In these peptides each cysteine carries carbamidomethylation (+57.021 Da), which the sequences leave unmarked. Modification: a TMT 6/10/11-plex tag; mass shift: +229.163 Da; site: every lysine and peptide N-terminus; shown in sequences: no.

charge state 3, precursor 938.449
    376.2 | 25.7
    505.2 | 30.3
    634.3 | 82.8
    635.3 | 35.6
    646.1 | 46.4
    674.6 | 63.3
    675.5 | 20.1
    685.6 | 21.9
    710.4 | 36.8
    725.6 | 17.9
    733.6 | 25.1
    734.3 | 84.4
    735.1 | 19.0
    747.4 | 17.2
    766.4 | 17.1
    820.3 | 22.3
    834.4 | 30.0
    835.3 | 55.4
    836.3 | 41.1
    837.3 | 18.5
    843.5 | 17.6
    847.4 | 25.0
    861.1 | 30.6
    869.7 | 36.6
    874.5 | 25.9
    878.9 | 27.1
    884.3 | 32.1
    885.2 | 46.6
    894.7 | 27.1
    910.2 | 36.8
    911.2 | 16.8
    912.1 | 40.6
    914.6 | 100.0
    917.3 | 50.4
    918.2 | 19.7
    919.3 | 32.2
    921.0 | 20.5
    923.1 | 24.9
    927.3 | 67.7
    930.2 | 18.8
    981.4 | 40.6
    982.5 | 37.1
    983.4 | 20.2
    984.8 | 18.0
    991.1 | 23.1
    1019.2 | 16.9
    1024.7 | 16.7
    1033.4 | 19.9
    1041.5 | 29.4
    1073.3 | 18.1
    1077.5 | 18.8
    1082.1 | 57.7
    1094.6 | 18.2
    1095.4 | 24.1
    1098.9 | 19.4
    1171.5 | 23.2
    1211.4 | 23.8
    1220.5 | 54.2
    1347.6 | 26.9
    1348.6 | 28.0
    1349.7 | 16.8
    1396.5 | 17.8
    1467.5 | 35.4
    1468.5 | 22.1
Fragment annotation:
y1 +K	376.2
y3 +EE	634.3
y4 +I	747.4
y5 +S	834.4
y6 +M[+15.9949]	981.4
y7 +I	1094.6
y10 +GPV	1347.6
y10(2+)	674.6
y17(2+)	1024.7
b11(2+)	733.6
b15(2+)	917.3
y7-17	1077.5
b5-98	835.3
b17-98(2+)	984.8
b18-98(2+)	1041.5
y2 or b2	505.2
y3+i	635.3
y10+i	1348.6
Putative peptide: QM[+15.9949]NM[+15.9949]S[+79.9663]PPPGNAGPVIM[+15.9949]SIEEK - almost certain, 99%
PTMs: oxidation on M2, oxidation on M4, phosphorylation on S5 and oxidation on M16; Molecular formula: C110[13C]8H196N27[15N]2O41PS3; Monoisotopic mass: 2812.3252 Da; Explained intensity: 30%; Protein: Polyadenylate-binding protein 2 (PABPN1, Q86U42); Protein positions: 146-166; Observed mass: 2812.325 Da; Residues the ladder does not order: Q1-M4, S5-A11, G12-V14

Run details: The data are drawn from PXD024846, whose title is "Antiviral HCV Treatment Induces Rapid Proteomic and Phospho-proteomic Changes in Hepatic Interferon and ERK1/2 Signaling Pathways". Sample origin: Homo sapiens. Recorded for this sample: material: liver biopsy; clinical group: chronic hepatitis C virus infection; treatment: before and after direct-acting antiviral therapy mixed in TMT plex. Spectrometer: Orbitrap Fusion. Fragment tolerance: 0.5 m/z.